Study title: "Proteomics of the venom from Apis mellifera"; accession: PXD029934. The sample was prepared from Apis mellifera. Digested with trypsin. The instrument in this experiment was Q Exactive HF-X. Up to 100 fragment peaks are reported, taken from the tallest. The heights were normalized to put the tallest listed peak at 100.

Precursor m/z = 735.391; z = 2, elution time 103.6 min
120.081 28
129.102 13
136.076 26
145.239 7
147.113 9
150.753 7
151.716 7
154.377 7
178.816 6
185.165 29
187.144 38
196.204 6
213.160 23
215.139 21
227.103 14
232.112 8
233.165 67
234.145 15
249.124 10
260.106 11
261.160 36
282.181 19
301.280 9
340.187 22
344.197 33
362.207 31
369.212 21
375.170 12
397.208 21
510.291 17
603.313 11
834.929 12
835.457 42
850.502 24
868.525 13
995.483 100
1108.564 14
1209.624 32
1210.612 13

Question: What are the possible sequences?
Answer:
#1 IFTIC[Carbamidomethyl]VPEIYSK (99%)

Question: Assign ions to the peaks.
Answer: 120.081 (immonium F) | 129.102 (y1-H2O) | 136.076 (immonium Y) | 147.113 (y1) | 187.144 (int. TI-CO) | 215.139 (int. TI) | 227.103 (int. PE) | 232.112 (int. C[Carbamidomethyl]V-CO) | 233.165 (a2) | 234.145 (y2) | 249.124 (int. FT) | 260.106 (int. C[Carbamidomethyl]V) | 261.160 (b2) | 340.187 (int. PEI) | 344.197 (b3-H2O) | 362.207 (b3) | 375.170 (int. TIC[Carbamidomethyl]) | 397.208 (y3) | 510.291 (y4) | 835.457 (y7) | 995.483 (y8) | 1108.564 (y9) | 1209.624 (y10)